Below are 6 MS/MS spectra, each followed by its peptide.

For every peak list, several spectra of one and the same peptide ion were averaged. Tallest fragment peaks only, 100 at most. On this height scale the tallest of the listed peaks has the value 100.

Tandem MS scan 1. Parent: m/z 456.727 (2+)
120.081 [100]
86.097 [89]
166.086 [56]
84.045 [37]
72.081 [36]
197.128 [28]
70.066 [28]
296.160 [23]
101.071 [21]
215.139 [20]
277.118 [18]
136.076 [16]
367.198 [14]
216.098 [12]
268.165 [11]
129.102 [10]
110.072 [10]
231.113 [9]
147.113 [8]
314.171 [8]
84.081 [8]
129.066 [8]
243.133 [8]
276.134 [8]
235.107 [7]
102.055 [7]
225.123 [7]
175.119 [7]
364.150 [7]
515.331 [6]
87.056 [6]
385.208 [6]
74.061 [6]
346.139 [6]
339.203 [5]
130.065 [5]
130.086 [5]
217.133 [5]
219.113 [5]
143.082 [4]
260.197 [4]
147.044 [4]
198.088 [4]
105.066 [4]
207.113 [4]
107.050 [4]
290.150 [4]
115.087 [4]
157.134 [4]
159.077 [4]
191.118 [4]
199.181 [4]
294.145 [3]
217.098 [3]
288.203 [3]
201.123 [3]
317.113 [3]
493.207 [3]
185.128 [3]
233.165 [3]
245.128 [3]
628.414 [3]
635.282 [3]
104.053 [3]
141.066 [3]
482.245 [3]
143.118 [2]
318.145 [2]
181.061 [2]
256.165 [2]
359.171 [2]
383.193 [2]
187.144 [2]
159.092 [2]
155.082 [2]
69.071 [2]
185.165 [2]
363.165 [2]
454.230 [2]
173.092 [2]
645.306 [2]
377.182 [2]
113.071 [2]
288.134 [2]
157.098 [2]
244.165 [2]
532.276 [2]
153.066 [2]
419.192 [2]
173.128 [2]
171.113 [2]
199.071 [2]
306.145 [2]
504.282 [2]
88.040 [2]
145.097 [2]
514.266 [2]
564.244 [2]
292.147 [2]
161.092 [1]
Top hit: ELAAFSQF
Assignment confidence: almost certain, 99%
Other possibilities: none close
Elemental formula: C43H61N9O13; Bond coverage: 6 of 7; Protein match: ATP synthase subunit alpha (atpA, P0ABB0)
Annotation: 84.05 -> immonium E-H2O, 86.10 -> immonium L/I, 101.07 -> immonium Q, 102.06 -> a1, 115.09 -> int AA-CO, 120.08 -> immonium F, 143.08 -> int AA, 157.13 -> int LA-CO, 166.09 -> y1, 185.13 -> int LA, 191.12 -> int AF-CO, 198.09 -> int SQ-H2O, 207.11 -> int FS-CO, 215.14 -> a2, 216.10 -> int SQ, 217.10 -> int FS-H2O, 219.11 -> int AF, 225.12 -> b2-H2O, 235.11 -> int FS, 243.13 -> b2, 256.17 -> int LAA, 276.13 -> y2-H2O, 277.12 -> y2-NH3, 288.13 -> int AFS-H2O, 290.15 -> int AAF, 294.15 -> y2, 296.16 -> b3-H2O, 306.15 -> int AFS, 314.17 -> b3, 363.17 -> y3-H2O, 364.15 -> y3-NH3, 367.20 -> b4-H2O, 377.18 -> int AAFS, 385.21 -> b4, 504.28 -> a5, 514.27 -> b5-H2O, 532.28 -> b5

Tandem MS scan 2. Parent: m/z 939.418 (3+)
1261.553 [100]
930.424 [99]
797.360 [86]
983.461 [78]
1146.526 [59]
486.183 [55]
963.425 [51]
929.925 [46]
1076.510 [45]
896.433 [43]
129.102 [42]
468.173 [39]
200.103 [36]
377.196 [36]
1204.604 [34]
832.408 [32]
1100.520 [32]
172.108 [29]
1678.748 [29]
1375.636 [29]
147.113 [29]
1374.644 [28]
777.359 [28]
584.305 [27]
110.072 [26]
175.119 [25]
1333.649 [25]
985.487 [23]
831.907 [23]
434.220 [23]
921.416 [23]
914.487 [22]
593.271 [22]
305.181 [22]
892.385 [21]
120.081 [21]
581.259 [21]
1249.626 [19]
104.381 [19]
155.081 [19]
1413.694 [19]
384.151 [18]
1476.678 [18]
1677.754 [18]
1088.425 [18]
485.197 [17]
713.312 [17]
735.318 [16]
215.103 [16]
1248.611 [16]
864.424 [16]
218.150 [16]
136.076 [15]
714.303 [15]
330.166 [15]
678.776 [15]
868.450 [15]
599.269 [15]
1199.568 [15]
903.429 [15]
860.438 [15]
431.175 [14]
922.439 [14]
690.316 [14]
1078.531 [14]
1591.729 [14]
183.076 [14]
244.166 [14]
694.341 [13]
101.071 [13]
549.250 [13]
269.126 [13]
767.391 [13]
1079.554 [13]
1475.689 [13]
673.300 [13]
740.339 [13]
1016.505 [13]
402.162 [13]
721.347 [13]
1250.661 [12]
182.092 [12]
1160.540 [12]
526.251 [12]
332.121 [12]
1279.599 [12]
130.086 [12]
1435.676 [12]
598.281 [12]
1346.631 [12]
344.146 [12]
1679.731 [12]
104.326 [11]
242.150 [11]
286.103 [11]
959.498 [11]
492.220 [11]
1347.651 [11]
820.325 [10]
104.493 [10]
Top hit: DSFFHADMHPGN(deam)IFVSYEHPENPK
Assignment confidence: highly likely, 90%
Other possibilities: none close
Elemental formula: C128H174N32O39S; Bond coverage: 8 of 23; Protein match: Probable protein kinase UbiB (ubiB, P0A6A0)
Annotation: 110.07 -> immonium H, 120.08 -> immonium F, 129.10 -> y1-H2O, 130.09 -> y1-NH3, 136.08 -> immonium Y, 147.11 -> y1, 244.17 -> y2, 332.12 -> b3-H2O, 344.15 -> b6-H2O²⁺, 584.31 -> y5, 820.33 -> b7, 1088.43 -> b9, 1160.54 -> y20²⁺, 1199.57 -> y10, 1346.63 -> y11, 1347.65 -> y11 iso1

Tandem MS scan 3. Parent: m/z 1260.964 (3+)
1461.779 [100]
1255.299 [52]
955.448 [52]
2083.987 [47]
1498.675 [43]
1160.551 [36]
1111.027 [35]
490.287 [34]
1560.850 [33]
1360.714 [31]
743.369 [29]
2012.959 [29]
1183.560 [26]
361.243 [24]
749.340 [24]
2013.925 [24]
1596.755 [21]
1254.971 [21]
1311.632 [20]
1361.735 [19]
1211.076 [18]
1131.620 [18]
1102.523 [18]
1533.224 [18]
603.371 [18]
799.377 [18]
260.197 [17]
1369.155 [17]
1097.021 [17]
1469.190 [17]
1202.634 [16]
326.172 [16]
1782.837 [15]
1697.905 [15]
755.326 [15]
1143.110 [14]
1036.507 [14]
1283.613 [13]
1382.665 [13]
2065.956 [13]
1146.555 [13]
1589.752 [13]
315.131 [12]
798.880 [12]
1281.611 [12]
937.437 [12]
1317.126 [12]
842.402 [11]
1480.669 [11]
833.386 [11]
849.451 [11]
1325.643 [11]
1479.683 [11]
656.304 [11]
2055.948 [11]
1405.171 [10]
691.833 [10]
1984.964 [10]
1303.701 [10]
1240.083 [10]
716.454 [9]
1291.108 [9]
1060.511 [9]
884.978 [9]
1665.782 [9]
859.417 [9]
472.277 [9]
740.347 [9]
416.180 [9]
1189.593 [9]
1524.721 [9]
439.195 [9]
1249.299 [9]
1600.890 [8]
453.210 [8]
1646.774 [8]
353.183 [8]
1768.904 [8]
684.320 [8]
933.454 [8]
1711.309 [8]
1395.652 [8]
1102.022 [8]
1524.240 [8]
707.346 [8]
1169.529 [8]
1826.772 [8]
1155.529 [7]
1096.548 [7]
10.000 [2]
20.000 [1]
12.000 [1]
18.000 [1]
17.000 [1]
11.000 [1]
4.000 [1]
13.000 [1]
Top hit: ESLEQRPDVEQADVSVTEAHVTGTASAEQLIETIK
Assignment confidence: almost certain, 99%
Other possibilities: none close
Elemental formula: C159H262N44O62; Bond coverage: 24 of 34
Annotation: 260.20 -> y2, 315.13 -> int QAD, 361.24 -> y3, 416.18 -> int SAEQ, 439.20 -> int TEAH, 472.28 -> y4-H2O, 490.29 -> y4, 603.37 -> y5, 656.30 -> b11²⁺, 691.83 -> b12²⁺, 716.45 -> y6, 740.35 -> b13-H2O²⁺, 743.37 -> b6, 749.34 -> b13²⁺, 798.88 -> b14²⁺, 799.38 -> b14²⁺ iso1, 833.39 -> b15-H2O²⁺, 842.40 -> b15²⁺, 849.45 -> y16²⁺, 884.98 -> y17²⁺, 933.45 -> b17-H2O²⁺, 937.44 -> b8-H2O, 955.45 -> b8, 1036.51 -> b9-H2O, 1102.02 -> b20-H2O²⁺, 1102.52 -> b20-NH3²⁺, 1111.03 -> b20²⁺, 1131.62 -> y10, 1160.55 -> b21²⁺, 1183.56 -> b10, 1202.63 -> y11, 1211.08 -> b22²⁺, 1254.97 -> precursor-H2O³⁺, 1255.30 -> precursor-NH3³⁺, 1281.61 -> b24-NH3²⁺, 1283.61 -> a11, 1303.70 -> y12, 1311.63 -> b11, 1317.13 -> b25-NH3²⁺, 1325.64 -> b25²⁺, 1360.71 -> y13, 1361.74 -> y13 iso1, 1369.16 -> b26²⁺, 1382.67 -> b12, 1395.65 -> b27-H2O²⁺, 1461.78 -> y14, 1469.19 -> b28²⁺, 1479.68 -> b13-H2O, 1480.67 -> b13-NH3, 1524.24 -> b29-H2O²⁺, 1524.72 -> b29-NH3²⁺, 1533.22 -> b29²⁺, 1560.85 -> y15, 1589.75 -> b30²⁺, 1596.76 -> b14, 1665.78 -> b15-H2O, 1697.91 -> y16, 1768.90 -> y17, 1782.84 -> b16, 1984.96 -> a18, 2012.96 -> b18, 2065.96 -> b19-H2O, 2083.99 -> b19

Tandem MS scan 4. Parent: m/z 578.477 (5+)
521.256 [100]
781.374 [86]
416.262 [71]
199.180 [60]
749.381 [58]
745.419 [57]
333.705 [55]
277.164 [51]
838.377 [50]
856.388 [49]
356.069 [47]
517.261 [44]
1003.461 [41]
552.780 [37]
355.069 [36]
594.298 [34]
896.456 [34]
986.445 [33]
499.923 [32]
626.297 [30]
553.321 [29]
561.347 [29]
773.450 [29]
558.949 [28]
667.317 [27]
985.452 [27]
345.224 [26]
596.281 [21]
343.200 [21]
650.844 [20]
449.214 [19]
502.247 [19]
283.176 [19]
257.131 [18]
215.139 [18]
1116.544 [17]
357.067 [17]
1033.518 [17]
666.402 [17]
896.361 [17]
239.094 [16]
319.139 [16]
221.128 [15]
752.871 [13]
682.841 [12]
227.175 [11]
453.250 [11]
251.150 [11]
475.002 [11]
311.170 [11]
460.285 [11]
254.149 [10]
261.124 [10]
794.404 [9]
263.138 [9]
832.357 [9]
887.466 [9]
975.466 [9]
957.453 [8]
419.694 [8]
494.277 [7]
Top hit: ELSHFANGFLIGS(ph)ALM(ox)AHDDLHAAVR
Assignment confidence: almost certain, 99%
Other possibilities: none close
Elemental formula: C124H191N36O40PS; Bond coverage: 12 of 25; Protein match: Tryptophan biosynthesis protein TrpCF (trpC, P00909)
Annotation: 199.18 -> int LI-CO, 215.14 -> a2, 227.18 -> int LI, 251.15 -> int LH, 261.12 -> int LM(ox), 277.16 -> y5²⁺, 319.14 -> int NGF, 333.71 -> y6²⁺, 345.22 -> y3, 416.26 -> y4, 419.69 -> b8-H2O²⁺, 449.21 -> b4-H2O, 517.26 -> y9²⁺, 552.78 -> y10²⁺, 553.32 -> y5, 594.30 -> y11-CH4SO²⁺, 596.28 -> b5-H2O, 626.30 -> y11²⁺, 650.84 -> y12-CH4SO²⁺, 666.40 -> y6, 667.32 -> b6-H2O, 682.84 -> y12²⁺, 752.87 -> y14-H3PO4²⁺, 838.38 -> b8-H2O, 856.39 -> b8, 896.46 -> y8, 975.47 -> a9, 985.45 -> b9-H2O, 986.45 -> b9-NH3, 1003.46 -> b9, 1033.52 -> y9, 1116.54 -> b10

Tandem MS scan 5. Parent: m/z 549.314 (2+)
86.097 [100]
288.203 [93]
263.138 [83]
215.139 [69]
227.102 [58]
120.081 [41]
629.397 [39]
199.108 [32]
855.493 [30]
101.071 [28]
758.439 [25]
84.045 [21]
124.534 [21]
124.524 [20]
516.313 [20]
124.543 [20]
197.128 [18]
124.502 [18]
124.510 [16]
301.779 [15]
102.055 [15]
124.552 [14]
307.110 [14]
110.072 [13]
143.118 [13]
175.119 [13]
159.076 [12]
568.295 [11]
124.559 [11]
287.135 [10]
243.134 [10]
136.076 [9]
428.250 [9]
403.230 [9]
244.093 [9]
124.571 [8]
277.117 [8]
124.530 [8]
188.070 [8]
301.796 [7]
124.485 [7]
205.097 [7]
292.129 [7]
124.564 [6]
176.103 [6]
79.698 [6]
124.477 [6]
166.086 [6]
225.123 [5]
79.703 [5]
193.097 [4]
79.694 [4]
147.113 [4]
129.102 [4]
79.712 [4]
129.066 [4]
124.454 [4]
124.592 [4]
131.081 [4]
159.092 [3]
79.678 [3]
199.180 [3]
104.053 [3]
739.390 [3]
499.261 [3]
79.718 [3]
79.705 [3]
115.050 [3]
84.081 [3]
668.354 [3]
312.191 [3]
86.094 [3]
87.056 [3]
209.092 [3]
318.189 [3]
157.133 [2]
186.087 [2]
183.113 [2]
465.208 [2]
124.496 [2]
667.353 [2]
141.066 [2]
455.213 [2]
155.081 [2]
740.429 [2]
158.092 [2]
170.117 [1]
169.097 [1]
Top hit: ELPEIIDLR
Assignment confidence: almost certain, 99%
Other possibilities: none close
Elemental formula: C49H84N12O16; Bond coverage: 7 of 8; Protein match: Enterobactin synthase component F (entF, P11454)
Annotation: 84.05 -> immonium E-H2O, 86.10 -> immonium L/I, 102.06 -> a1, 158.09 -> y1-NH3, 175.12 -> y1, 215.14 -> a2, 225.12 -> b2-H2O, 243.13 -> b2, 288.20 -> y2, 312.19 -> a3, 403.23 -> y3, 428.25 -> y7²⁺, 516.31 -> y4, 568.30 -> int PEIID, 629.40 -> y5, 740.43 -> y6-H2O, 758.44 -> y6, 855.49 -> y7

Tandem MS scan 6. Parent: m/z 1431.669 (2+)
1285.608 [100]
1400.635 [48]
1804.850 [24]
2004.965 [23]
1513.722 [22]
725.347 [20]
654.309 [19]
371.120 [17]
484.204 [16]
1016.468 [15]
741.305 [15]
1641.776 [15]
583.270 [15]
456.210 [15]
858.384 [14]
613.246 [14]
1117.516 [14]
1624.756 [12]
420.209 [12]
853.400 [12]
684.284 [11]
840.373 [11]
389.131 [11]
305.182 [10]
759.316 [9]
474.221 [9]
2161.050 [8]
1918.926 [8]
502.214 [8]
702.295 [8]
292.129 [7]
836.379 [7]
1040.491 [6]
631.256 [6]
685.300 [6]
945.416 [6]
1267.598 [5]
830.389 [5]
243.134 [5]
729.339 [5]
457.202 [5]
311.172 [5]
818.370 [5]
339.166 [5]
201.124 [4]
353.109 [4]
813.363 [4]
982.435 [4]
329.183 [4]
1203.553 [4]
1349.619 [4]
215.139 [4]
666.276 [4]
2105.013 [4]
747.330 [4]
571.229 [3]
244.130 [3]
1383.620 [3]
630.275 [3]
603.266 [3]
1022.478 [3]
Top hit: EGSDIEAGVSLYQIDPATYQAAYDSAK
Assignment confidence: almost certain, 99%
Other possibilities: none close
Elemental formula: C125H188N30O47; Bond coverage: 20 of 26
Annotation: 201.12 -> y2-NH3, 215.14 -> int IE-CO, 243.13 -> int IE, 244.13 -> int GVS, 292.13 -> int YQ, 305.18 -> y3, 371.12 -> b4-H2O, 389.13 -> b4, 420.21 -> y4, 474.22 -> a5, 484.20 -> b5-H2O, 502.21 -> b5, 583.27 -> y5, 603.27 -> a6, 613.25 -> b6-H2O, 631.26 -> b6, 654.31 -> y6, 684.28 -> b7-H2O, 685.30 -> b7-H2O iso1, 702.30 -> b7, 725.35 -> y7, 741.31 -> b8-H2O, 759.32 -> b8, 830.39 -> a9, 836.38 -> y8-NH3, 840.37 -> b9-H2O, 853.40 -> y8, 858.38 -> b9, 945.42 -> b10, 1016.47 -> y9, 1040.49 -> b11-H2O, 1117.52 -> y10, 1203.55 -> b12-H2O, 1267.60 -> y12-H2O, 1285.61 -> y12, 1349.62 -> b13, 1400.64 -> y13, 1513.72 -> y14, 1624.76 -> y15-NH3, 1641.78 -> y15, 1804.85 -> y16, 2004.97 -> y18, 2161.05 -> y20

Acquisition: The sample is from Escherichia coli. Fragmentation method: HCD.